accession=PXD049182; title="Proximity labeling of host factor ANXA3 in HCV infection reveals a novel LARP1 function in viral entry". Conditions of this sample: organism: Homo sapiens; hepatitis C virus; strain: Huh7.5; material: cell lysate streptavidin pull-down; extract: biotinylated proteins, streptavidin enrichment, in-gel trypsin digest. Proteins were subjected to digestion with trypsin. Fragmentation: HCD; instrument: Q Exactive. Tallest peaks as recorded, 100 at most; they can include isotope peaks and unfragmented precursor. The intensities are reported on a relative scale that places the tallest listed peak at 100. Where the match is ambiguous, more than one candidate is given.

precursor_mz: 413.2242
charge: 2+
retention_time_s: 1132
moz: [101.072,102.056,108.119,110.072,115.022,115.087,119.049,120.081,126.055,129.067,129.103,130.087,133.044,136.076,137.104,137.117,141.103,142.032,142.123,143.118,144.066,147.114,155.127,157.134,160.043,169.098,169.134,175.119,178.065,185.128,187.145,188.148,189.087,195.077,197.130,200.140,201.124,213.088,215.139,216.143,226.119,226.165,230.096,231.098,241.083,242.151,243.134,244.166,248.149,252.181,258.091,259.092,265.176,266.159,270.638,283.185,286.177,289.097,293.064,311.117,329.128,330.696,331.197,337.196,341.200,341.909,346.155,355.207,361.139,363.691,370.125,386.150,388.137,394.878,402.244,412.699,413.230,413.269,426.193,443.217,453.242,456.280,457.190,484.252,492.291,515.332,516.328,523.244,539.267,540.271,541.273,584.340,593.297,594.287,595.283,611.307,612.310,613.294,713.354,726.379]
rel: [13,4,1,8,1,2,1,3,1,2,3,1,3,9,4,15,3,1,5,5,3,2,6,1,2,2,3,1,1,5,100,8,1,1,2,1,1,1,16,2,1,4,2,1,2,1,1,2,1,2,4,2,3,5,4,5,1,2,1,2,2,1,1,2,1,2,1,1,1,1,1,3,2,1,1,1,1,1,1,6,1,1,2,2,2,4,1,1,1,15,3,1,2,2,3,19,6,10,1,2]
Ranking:
1. TIAPC[Carbamidomethyl]QK[Label:13C(6)15N(2)] - 99%
Cleavages seen: 5 of 6
Protein: Stress-70 protein, mitochondrial (HSPA9, P38646)
Residues: 362-368
Neutral mass: 824.434 Da
Peak annotations:
mz,ion
187.15,a2
611.31,y5
215.14,b2
137.12,y1-H2O
540.27,y4
101.07,immonium Q
188.15,a2 M+1
155.13,y1
443.22,y3
612.31,y5 M+1
185.13,internal IA
266.16,y2-NH3
283.19,y2
258.09,internal PC[Carbamidomethyl]
270.64,y4++
541.27,y4 M+1
386.15,internal PC[Carbamidomethyl]Q
265.18,y2-H2O
133.04,immonium C(cam)
141.10,internal AP-CO
169.10,internal AP
329.13,internal APC[Carbamidomethyl]
457.19,internal APC[Carbamidomethyl]Q
197.13,b2-H2O
289.10,internal C[Carbamidomethyl]Q
230.10,internal PC[Carbamidomethyl]-CO
216.14,b2 M+1
523.24,y4-NH3
426.19,y3-NH3
157.13,internal IA-CO
286.18,b3